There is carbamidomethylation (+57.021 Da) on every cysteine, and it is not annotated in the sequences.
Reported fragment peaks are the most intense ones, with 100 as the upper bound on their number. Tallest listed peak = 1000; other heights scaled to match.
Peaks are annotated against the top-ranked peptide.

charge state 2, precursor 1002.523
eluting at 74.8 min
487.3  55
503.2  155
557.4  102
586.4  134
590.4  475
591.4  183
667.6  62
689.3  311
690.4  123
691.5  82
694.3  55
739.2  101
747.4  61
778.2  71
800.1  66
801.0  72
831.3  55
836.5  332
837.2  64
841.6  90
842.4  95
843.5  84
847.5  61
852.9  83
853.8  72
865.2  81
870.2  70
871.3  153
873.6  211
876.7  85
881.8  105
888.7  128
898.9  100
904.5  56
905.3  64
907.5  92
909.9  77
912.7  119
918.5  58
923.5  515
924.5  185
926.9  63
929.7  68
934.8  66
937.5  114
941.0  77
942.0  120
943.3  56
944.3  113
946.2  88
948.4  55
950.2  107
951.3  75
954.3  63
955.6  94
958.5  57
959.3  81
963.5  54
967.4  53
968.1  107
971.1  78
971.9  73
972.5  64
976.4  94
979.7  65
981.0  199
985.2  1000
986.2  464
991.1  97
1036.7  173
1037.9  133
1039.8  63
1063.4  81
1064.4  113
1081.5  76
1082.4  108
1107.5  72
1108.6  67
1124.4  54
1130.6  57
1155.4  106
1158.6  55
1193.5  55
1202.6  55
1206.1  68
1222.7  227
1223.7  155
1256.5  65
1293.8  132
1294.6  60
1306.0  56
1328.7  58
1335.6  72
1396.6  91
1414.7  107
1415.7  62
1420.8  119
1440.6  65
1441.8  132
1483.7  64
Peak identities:
ion	m/z
y4	503.2
y5	590.4
y5 iso1	591.4
y6	689.3
y6 iso1	690.4
y7	836.5
y8	923.5
y8 iso1	924.5
y9	1036.7
b10	1081.5
y11	1222.7
y11 iso1	1223.7
y12	1293.8
b13	1414.7
b13 iso1	1415.7
b14-H2O	1483.7
Candidate sequences: {"YETVAFADAISFVSTVQR": "50%", "YETVAFADALSFVSTVQR": "50%"}
These differ only by I and L, which have the same mass.
Precursor neutral mass: 2003.031 Da

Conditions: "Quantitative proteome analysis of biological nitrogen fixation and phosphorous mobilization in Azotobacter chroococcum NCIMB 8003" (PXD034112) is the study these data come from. Cells washed in phosphate buffer, sonicated, proteins precipitated with 2D Clean-Up kit, resuspended in urea buffer; label-free LC-MS/MS on Orbitrap Fusion. Conditions of this sample: organism: Azotobacter chroococcum; strain: NCIMB 8003; material: cells. Digestion of the proteins employed trypsin. These are CID spectra acquired on Orbitrap Fusion. Fragment tolerance: 0.5 m/z.